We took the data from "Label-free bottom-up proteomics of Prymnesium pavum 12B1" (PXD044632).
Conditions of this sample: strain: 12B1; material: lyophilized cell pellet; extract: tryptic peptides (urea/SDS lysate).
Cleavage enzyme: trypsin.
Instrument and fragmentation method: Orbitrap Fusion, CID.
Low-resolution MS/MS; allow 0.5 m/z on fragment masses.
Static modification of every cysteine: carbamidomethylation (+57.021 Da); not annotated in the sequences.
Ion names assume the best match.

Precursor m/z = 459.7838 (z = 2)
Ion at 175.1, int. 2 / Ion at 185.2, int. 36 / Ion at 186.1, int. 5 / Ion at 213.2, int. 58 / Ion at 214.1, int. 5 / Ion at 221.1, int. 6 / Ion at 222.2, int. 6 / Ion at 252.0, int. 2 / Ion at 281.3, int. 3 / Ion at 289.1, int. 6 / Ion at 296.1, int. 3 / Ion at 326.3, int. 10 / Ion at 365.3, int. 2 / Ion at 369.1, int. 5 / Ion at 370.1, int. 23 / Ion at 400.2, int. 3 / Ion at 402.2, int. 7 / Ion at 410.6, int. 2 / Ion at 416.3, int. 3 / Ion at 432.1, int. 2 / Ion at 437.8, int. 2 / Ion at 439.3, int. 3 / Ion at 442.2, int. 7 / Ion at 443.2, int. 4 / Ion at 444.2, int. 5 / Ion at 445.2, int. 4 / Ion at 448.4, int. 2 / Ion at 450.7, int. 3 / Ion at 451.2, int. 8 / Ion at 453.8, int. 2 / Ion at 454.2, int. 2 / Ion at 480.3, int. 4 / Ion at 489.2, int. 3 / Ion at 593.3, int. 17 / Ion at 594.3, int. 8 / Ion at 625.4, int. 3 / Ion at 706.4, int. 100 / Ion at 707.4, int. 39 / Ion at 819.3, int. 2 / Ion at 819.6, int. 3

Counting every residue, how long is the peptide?
The peptide is 8 residues long.

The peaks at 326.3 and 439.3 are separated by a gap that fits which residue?
They sit 113.0 apart, and that matches leucine or isoleucine (L/I) (residue mass 113.1).

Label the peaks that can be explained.
365.3	y3 +AFK
480.3	y4 +D
593.3	y5 +L
706.4	y6 +L
819.6	y7 +L
213.2	b2 +VL
326.3	b3 +L
439.3	b4 +L
625.4	b6 +DA
185.2	a2
594.3	y5 13C
707.4	y6 13C

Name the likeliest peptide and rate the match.
VLLLDAFK
Match confidence: 99%

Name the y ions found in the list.
y3, y4, y5, y6 and y7.

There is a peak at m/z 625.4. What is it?
m/z 625.4 corresponds to b6, i.e. the first 6 residues (VLLLDA), charge 1+.

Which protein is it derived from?
WD repeat-containing protein 82 (AB1Y20_022711, A0AB34JJL4), residues 218 to 225.